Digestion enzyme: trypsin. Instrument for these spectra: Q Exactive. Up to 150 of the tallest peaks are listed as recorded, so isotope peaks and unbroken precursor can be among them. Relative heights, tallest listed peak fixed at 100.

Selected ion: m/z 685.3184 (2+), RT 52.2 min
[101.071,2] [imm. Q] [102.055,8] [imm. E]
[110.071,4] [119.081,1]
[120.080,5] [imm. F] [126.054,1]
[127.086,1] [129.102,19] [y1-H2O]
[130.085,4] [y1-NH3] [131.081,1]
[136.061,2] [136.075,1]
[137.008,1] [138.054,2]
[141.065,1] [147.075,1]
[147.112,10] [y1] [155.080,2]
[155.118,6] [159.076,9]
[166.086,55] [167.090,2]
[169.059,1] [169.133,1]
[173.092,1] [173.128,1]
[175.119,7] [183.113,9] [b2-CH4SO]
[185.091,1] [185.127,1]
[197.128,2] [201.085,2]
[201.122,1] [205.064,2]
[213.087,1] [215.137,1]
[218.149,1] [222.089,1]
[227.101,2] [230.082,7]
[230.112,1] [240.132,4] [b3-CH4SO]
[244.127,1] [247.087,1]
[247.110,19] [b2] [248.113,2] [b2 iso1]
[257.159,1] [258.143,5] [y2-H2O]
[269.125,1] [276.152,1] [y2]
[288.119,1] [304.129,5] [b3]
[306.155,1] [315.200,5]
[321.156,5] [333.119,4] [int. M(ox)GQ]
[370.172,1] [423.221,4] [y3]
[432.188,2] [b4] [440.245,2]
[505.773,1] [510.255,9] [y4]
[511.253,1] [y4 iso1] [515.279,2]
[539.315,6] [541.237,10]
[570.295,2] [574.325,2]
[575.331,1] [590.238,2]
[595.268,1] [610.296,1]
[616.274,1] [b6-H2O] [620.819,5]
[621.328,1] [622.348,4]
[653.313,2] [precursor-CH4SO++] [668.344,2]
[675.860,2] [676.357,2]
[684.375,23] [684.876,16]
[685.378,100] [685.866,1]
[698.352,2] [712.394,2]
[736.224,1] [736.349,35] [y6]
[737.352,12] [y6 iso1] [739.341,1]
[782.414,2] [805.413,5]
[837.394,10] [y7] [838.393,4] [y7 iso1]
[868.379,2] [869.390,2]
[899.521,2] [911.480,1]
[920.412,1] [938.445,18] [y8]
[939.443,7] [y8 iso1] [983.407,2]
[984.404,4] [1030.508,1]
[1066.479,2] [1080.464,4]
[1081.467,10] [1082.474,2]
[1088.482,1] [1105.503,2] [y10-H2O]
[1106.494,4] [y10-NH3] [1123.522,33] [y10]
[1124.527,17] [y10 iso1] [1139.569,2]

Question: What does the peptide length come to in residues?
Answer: Residue count: 12.

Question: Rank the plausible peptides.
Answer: VM(ox)GQTTPESFEK - 99%